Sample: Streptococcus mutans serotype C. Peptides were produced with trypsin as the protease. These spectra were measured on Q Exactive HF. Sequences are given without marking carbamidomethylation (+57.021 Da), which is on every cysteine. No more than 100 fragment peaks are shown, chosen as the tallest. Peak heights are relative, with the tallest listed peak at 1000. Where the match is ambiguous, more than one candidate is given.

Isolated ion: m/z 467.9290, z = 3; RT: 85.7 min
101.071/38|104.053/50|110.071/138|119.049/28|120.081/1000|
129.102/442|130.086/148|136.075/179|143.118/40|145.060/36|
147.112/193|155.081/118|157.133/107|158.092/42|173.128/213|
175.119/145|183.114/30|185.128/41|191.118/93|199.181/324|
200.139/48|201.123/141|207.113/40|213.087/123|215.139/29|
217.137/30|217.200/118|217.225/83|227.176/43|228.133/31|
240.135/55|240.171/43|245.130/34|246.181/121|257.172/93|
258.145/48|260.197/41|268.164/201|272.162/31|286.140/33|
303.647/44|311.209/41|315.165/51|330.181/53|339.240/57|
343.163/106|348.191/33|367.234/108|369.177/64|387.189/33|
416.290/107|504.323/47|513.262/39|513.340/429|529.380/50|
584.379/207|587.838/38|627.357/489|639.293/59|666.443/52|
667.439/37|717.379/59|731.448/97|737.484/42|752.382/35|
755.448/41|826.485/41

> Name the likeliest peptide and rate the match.
DGITVNAFAPGIVK
Confidence: almost certain, 99%
Competing matches: -

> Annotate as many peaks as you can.
  147.112 y1
  246.181 y2
  416.290 y4
  513.340 y5
  257.172 y5++
  584.379 y6
  731.448 y7
  286.140 b3
  387.189 b4
  129.102 y1-H2O
  130.086 y1-NH3
  369.177 b4-H2O
  145.060 a2
  258.145 a3
  268.164 internal PGI
  272.162 internal GIT
  315.165 internal TVN
  367.234 internal PGIV
  120.081 Imm-F

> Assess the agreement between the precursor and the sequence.
Error in ppm: -0.9 (calculated m/z 467.9294).

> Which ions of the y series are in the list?
y1, y2, y4, y5, y6 and y7.

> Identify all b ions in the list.
b3 and b4.